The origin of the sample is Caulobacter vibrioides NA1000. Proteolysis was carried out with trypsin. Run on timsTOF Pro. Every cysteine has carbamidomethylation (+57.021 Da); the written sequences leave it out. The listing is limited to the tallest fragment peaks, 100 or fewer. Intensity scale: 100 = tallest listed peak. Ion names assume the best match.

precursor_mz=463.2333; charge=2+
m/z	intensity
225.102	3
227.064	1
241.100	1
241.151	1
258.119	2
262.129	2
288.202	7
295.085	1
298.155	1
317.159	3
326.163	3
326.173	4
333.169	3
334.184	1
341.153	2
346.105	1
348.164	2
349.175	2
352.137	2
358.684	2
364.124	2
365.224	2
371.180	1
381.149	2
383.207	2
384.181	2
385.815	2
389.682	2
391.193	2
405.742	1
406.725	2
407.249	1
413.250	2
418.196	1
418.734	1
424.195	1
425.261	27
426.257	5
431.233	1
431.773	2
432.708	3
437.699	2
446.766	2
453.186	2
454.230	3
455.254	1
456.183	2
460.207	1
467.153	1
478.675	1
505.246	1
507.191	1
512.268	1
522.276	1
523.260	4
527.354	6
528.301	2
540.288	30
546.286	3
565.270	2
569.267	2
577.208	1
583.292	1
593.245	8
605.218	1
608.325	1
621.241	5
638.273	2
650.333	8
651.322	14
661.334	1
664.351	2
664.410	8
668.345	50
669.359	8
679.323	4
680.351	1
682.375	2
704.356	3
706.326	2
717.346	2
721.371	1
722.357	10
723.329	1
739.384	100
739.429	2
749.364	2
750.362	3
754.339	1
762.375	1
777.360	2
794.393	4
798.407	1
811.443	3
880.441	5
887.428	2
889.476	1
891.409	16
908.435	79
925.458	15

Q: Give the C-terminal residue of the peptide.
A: Arginine, i.e. R.

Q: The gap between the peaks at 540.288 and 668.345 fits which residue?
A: The difference is 128.057, which corresponds to glutamine (Q), residue mass 128.059.

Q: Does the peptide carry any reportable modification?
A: Nope.

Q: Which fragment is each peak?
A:
288.202	y_2
425.261	y_3
540.288	y_4
668.345	y_5
739.384	y_6
258.119	b_2
638.273	b_5
407.249	y_3-H2O
522.276	y_4-H2O
523.260	y_4-NH3
650.333	y_5-H2O
651.322	y_5-NH3
326.163	y_5-NH3^2+
721.371	y_6-H2O
722.357	y_6-NH3
621.241	b_5-NH3
454.230	p-H2O^2+
925.458	p
381.149	int QDH

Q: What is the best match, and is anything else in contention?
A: WAQDHLR
Confidence: very strong, 99%

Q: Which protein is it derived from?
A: UPF0246 protein CCNA_03496 (CCNA_03496, B8H5B6), residues 101 to 107.

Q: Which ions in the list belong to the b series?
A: b2 and b5.